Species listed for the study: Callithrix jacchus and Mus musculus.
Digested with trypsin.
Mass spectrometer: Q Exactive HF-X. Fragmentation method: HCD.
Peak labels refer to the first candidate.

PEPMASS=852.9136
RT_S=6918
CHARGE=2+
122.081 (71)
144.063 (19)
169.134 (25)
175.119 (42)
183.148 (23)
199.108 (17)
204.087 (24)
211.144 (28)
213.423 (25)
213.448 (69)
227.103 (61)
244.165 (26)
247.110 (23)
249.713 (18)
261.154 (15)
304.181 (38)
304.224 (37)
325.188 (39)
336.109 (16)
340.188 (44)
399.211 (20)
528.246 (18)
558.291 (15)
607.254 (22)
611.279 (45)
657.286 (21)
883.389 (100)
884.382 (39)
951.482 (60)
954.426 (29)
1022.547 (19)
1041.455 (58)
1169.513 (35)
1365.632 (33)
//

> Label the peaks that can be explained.
175.12 y1+
399.21 y3+
528.25 y4+
657.29 y5+
883.39 y7+
954.43 y8+
1041.46 y9+
1169.51 y10+
1365.63 y12+
211.14 b2+
340.19 b3+
183.15 a2+
325.19 internal-PVQ

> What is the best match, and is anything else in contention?
IPEPVQSAPEEESHR
ID confidence: confident, 99%

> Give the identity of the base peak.
m/z 883.389 is assigned as y7+, that is, the last 7 residues (PEEESHR), charge 1+.

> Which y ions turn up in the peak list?
y1, y3, y4, y5, y7, y8, y9, y10 and y12.

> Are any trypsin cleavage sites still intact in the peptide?
Missed cleavages: none.